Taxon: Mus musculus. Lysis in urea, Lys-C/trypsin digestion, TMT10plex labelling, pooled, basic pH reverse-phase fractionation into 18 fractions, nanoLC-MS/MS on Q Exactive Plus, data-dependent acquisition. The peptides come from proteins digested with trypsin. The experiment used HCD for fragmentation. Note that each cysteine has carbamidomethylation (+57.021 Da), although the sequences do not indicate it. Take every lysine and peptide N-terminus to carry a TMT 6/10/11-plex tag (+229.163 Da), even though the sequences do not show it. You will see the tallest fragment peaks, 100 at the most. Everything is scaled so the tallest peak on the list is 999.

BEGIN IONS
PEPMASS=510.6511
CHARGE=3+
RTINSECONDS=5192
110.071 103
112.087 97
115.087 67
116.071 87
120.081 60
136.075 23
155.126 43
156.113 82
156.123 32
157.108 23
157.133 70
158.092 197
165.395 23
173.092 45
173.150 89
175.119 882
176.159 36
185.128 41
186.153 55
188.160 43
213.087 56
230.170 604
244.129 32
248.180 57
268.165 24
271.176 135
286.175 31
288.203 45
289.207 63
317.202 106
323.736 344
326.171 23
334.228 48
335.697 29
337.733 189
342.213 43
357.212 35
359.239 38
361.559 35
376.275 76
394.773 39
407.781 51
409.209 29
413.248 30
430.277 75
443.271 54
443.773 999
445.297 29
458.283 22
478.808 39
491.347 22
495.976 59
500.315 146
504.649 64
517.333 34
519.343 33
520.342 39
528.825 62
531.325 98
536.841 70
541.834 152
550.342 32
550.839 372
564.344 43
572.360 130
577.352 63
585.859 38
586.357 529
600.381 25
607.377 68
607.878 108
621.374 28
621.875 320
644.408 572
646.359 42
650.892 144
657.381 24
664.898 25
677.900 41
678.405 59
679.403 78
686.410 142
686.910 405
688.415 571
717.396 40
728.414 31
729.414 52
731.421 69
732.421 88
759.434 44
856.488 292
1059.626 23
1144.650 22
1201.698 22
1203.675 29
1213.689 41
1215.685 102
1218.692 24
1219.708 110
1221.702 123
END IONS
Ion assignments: imm R-NH3 = 112.087, y1-H2O = 157.108, internal AL-CO = 157.133, y1-NH3 = 158.092, internal TA = 173.092, y1 = 175.119, internal AL = 185.128, internal PD = 213.087, whole tag = 230.170, internal TAA = 244.129, internal LTA-H2O = 268.165, y2-NH3 = 271.176, internal LTA = 286.175, y2 = 288.203, a1 = 289.207, b1 = 317.202, internal PDL = 326.171, b2^2 = 337.733, y3-NH3 = 342.213, internal LTAA = 357.212, y3 = 359.239, y4-NH3 = 413.248, y4 = 430.277, b4^2 = 443.773, b5^2 = 500.315, precursor-H2O^3 = 504.649, y5 = 531.325, b6-H2O^2 = 541.834, b6^2 = 550.839, b7-H2O^2 = 577.352, b7^2 = 586.357, y9^2 = 607.377, b8^2 = 621.875, y6 = 644.408, y7 = 759.434, y8 = 856.488
Peptide call: SKPDLTAALR
Est. probability: 99%
Alternatives: nothing close
Modifications: only the fixed ones
Molecular formula: C62[13C]8H122N16[15N]2O19
Precursor mass error: -1.8 ppm
Backbone bonds with an ion: 9 of 9
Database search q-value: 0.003
Neutral mass: 1528.931 Da
Termini: one end was not made by the enzyme